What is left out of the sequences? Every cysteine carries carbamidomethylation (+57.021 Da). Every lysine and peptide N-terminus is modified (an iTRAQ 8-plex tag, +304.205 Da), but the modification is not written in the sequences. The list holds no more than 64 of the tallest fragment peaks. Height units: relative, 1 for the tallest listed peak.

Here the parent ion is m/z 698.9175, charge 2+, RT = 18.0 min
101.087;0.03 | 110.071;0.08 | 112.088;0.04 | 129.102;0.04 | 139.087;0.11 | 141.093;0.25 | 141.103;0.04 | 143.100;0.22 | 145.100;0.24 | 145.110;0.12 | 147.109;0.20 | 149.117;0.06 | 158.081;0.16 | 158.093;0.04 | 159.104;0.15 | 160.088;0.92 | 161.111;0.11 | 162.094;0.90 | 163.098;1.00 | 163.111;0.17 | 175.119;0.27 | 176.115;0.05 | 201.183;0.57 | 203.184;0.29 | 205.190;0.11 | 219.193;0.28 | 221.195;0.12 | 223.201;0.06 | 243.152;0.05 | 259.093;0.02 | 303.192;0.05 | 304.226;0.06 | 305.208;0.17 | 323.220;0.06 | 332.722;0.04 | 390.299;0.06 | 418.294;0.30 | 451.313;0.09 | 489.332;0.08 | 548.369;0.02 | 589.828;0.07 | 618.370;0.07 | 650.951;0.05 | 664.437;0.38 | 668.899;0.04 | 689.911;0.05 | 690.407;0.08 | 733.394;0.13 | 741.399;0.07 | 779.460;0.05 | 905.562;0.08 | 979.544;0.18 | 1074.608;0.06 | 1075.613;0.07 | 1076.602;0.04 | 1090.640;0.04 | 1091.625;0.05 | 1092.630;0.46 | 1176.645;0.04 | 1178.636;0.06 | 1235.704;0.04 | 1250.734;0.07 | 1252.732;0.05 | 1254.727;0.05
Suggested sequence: LAEDGKR
Confidence: 0.98
Modified residues: only the fixed ones
Elemental formula: C46[13C]14H105N17[15N]2O18
Matched intensity: 19%
Cleavages seen: 5 of 6
Source protein: Matrilin-2 (MATN2, O00339)
Organism: Homo sapiens
Measured neutral mass: 1395.820 Da
Stretches of unproven order: G5-K6
Fragment annotation: {"immonium R-NH3": 112.088, "y(1)-NH3+": 158.093, "y(1)+": 175.119, "whole tag": 305.208, "a(1)+": 390.299, "b(1)+": 418.294, "b(2)+": 489.332, "b(3)+": 618.370, "y(3)+": 664.437, "p-H2O++": 689.911, "p-NH3++": 690.407, "b(4)+": 733.394, "y(4)+": 779.460, "y(6)+": 979.544}

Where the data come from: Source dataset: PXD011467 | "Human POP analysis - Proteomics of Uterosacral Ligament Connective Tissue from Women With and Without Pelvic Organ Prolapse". The sample was taken from Homo sapiens. Sample details: material: uterosacral ligament connective tissue. Digestion of the proteins employed trypsin. Instrument of acquisition: Q Exactive.